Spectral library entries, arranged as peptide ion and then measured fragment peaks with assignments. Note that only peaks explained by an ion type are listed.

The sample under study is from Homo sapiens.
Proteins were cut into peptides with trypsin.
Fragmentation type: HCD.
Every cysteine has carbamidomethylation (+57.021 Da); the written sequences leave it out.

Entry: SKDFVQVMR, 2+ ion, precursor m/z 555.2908
* 120.081 -> 843 <F immonium>
* 175.119 -> 355 <y1>
* 216.134 -> 235 <b2>
* 313.150 -> 62 <b3-H2O>
* 331.161 -> 121 <b3>
* 405.227 -> 50 <y3>
* 461.203 -> 92 <b4-NH3>
* 511.776 -> 67 <y8²⁺>
* 533.286 -> 187 <y4>
* 632.355 -> 227 <y5>
* 779.422 -> 397 <y6>
* 804.420 -> 100 <b7>
* 876.444 -> 33 <y7-H2O>
* 877.426 -> 36 <y7-NH3>
* 894.449 -> 999 <y7>
ID confidence: high

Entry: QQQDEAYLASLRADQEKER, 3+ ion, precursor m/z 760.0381
* 136.076 -> 143 <Y immonium>
* 175.119 -> 225 <y1>
* 239.114 -> 99 <b2-H2O>
* 240.098 -> 186 <b2-NH3>
* 244.093 -> 65 <int. QD>
* 257.124 -> 82 <b2>
* 364.150 -> 31 <int. EAY>
* 368.156 -> 82 <b3-NH3>
* 432.257 -> 39 <y3>
* 482.197 -> 36 <b4-H2O>
* 483.183 -> 63 <b4-NH3>
* 572.810 -> 23 <y9²⁺>
* 616.323 -> 88 <y10²⁺>
* 651.842 -> 208 <y11²⁺>
* 689.358 -> 89 <y5>
* 708.383 -> 244 <y12²⁺>
* 754.036 -> 999 <p-H2O³⁺>
* 789.914 -> 371 <y13²⁺>
* 825.434 -> 410 <y14²⁺>
* 880.950 -> 63 <y15-H2O²⁺>
* 889.954 -> 316 <y15²⁺>
* 938.957 -> 47 <y16-NH3²⁺>
* 947.468 -> 425 <y16²⁺>
* 1002.500 -> 101 <y17-H2O²⁺>
* 1002.986 -> 181 <y17-NH3²⁺>
* 1011.498 -> 393 <y17²⁺>
ID confidence: high